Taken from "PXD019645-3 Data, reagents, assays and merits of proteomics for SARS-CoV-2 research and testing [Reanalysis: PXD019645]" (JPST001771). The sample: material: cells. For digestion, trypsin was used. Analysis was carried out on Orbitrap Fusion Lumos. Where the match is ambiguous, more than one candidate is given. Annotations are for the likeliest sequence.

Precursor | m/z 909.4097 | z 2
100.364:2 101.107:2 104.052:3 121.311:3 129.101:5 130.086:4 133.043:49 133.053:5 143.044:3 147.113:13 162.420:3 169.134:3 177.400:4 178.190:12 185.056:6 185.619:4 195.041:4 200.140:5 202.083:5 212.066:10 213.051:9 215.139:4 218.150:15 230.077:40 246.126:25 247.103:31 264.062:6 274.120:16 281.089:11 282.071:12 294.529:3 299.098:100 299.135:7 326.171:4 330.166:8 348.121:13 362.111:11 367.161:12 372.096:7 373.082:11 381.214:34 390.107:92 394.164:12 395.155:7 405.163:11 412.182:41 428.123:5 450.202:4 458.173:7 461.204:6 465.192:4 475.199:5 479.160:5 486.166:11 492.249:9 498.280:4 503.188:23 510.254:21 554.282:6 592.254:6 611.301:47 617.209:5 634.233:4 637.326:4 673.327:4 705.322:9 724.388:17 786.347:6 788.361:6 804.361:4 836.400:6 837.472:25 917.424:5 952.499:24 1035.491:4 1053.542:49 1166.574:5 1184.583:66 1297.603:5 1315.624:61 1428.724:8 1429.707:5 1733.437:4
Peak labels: 147.113: y1, 218.150: y2, 381.214: y3, 510.254: y4, 611.301: y5, 724.388: y6, 837.472: y7, 952.499: y8, 1053.542: y9, 1184.583: y10, 1315.624: y11, 1428.724: y12, 230.077: b2, 390.107: b3, 503.188: b4, 634.233: b5, 129.101: y1-H2O, 130.086: y1-NH3, 200.140: y2-H2O, 492.249: y4-H2O, 1166.574: y10-H2O, 1297.603: y11-H2O, 212.066: b2-H2O, 213.051: b2-NH3, 372.096: b3-H2O, 373.082: b3-NH3, 486.166: b4-NH3, 617.209: b5-NH3, 202.083: a2, 362.111: a3, 475.199: a4, 215.139: internal LT, 246.126: internal C(cam)L-CO, 274.120: internal C(cam)L, 330.166: internal TDL, 348.121: internal MTD, 405.163: internal C(cam)LM, 461.204: internal MTDL, 479.160: internal MMTD, 101.107: imm. K, 104.052: imm. M, 133.043: imm. C(cam)
Peptide: DNC(cam)LMMTDLLTEYAK [almost certain]
Modifications: carbamidomethylation on C3; Elemental formula: C76H124N18O27S3; Intensity explained: 67%; Order not shown by the fragments: D1-N2